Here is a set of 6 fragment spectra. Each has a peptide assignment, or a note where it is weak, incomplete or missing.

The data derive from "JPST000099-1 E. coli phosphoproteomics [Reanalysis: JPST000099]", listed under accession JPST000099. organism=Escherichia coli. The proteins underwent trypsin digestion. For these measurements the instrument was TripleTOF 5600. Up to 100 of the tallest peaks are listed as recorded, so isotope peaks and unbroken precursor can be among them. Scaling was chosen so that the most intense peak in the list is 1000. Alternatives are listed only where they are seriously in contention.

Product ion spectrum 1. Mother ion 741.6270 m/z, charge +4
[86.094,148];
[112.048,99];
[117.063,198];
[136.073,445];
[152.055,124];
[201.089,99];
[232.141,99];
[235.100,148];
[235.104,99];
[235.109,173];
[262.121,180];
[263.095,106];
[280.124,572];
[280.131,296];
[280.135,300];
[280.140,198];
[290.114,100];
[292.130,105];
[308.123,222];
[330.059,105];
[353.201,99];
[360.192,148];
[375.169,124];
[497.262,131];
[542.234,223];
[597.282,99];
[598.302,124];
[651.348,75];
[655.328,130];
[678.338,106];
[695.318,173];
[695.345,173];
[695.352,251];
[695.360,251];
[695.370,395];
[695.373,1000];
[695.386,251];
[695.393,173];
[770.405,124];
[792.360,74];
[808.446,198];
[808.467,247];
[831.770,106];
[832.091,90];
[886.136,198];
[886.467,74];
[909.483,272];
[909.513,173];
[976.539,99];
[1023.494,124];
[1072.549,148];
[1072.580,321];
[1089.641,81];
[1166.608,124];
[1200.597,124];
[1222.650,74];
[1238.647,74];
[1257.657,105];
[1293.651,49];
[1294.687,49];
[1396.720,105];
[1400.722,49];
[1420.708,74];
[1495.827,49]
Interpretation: (cam)-SYYALAESVKNIFGYQYTIPTHQGR
Assignment confidence: leaning, 70%
Next best: another sequence or form (doubtful, 30%)
Fragment assignments: Imm-L/I 86.094, y2 232.141, a2 280.131, b2-H2O 290.114, b2 308.123, y3 360.192, y4 497.262, b4 542.234, y5 598.302, y6-NH3 678.338, y6 695.360, y20+++ 770.405, y7 808.446, y22+++ 831.770, y23+++ 886.136, y23+++ 13C 886.467, y8 909.483, b9-H2O 1023.494, y9 1072.549, y10 1200.597, y22-NH3++ 1238.647, b22-H2O++ 1293.651, b12 1396.720, y12 1420.708

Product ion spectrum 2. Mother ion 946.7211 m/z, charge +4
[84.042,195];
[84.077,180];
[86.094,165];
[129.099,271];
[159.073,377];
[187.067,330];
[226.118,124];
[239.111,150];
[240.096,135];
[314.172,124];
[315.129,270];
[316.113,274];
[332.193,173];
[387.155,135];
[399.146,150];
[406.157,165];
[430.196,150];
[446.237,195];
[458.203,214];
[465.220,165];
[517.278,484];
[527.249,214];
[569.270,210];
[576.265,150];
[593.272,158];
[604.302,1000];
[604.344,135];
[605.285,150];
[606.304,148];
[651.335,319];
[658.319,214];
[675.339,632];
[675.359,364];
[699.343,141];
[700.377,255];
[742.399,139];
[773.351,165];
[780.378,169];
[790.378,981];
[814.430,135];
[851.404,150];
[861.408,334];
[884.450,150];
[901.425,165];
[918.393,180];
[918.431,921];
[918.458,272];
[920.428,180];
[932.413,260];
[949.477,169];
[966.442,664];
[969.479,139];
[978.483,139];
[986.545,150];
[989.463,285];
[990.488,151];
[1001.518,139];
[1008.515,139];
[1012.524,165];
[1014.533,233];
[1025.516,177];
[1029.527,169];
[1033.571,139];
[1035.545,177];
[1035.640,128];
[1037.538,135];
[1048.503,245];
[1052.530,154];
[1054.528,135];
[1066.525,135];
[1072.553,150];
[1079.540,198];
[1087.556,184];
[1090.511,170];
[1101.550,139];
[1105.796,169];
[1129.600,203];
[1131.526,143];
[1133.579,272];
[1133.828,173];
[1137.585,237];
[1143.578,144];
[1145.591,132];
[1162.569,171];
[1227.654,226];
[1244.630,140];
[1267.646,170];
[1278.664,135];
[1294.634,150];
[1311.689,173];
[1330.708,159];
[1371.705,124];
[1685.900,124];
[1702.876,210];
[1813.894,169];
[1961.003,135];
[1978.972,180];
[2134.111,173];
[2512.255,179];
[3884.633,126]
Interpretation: MQELAQVSQKLM(ox)EIAQQQHAQQQTAGADASANNAK at M+1
Assignment confidence: leaning, 75%
Next best: another sequence or form (doubtful, 25%)
Fragment assignments: Imm-L/I 86.094, int. ELA 314.172, int. AGAD 315.129, y3 332.193, y4 446.237, int. QQHA 465.220, y5 517.278, y6 604.302, y7-NH3 658.319, y7 675.339, y16++ 773.351, y8 790.378, y9 861.408, y10 918.431, b17-NH3++ 978.483, y11 989.463, y12 1090.511, b10 1143.578

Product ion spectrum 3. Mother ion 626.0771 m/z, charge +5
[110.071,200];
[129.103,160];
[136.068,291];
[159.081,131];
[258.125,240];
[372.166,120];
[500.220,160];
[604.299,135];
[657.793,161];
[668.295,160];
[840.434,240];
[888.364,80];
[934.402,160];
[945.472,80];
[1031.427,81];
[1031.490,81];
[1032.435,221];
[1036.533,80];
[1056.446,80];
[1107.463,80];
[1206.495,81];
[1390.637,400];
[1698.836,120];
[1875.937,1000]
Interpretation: AWNQPGNNGQDRDPWGSSKPGGNSEGN(deam)GNK
Assignment confidence: tentative, 40%
Next best: AWNQPGNNGQDRDPWGSSKPGGN(deam)SEGNGNK (doubtful, 10%); AWNQPGNNGQDRDPWGSSKPGGNSEGNGN(deam)K (doubtful, 10%); another sequence or form (tentative, 40%)
Fragment assignments, taking the likeliest candidate: y1-H2O 129.103, b2 258.125, b3 372.166, b4 500.220, y10 934.402, y11 1031.427, y15 1390.637

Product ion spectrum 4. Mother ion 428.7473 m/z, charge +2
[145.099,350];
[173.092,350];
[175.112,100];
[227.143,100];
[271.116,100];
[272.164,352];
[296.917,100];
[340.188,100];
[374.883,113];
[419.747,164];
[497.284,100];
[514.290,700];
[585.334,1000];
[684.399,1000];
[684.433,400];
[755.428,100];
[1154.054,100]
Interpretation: ATVAQAAPK
Assignment confidence: tentative, 55%
Next best: another sequence or form (tentative, 45%)
Fragment assignments: a2 145.099, b2 173.092, y2-NH3 227.143, b3 272.164, precursor-H2O++ 419.747, y5 514.290, y6 585.334, y7 684.399

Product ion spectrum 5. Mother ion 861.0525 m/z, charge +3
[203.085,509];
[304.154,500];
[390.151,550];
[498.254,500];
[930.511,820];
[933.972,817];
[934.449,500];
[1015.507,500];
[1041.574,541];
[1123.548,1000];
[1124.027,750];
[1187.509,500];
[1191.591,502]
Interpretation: not identified

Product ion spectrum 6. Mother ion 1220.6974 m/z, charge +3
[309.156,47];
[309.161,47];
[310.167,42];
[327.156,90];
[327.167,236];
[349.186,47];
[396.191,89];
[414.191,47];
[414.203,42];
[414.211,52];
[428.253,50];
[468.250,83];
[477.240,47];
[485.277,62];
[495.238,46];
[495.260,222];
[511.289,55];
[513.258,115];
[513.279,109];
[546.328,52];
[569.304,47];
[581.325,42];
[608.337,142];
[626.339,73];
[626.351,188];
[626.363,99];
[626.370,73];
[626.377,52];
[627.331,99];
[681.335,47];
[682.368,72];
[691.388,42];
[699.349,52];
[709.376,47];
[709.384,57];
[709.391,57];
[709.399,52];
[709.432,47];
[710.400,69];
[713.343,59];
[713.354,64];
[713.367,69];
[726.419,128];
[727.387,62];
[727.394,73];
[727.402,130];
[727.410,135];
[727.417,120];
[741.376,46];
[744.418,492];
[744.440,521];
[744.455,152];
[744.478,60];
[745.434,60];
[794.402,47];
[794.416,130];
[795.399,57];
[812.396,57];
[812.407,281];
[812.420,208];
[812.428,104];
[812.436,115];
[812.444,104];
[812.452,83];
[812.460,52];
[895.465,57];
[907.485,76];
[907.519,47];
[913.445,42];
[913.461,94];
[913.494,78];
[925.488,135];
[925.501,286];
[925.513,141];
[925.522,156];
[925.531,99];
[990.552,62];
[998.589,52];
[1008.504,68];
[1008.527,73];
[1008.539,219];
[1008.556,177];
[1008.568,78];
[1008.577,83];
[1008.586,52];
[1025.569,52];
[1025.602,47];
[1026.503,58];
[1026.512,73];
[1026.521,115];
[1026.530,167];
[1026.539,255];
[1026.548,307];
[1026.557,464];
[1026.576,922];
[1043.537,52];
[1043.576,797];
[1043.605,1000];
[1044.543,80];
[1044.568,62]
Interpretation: AFTVKGAGLVVTGTALSGEVKVGDSLWLTGVNKPMR at M+1
Assignment confidence: tentative, 40%
Next best: PGITGKLFLAIFATC(cam)IVLLISMHWAVRISFER (doubtful, 20%); another sequence or form (tentative, 40%)
Fragment assignments, taking the likeliest candidate: y6-NH3 727.394, y6 744.418, b11-H2O 1025.602, y19++ 1043.576, b11 1043.605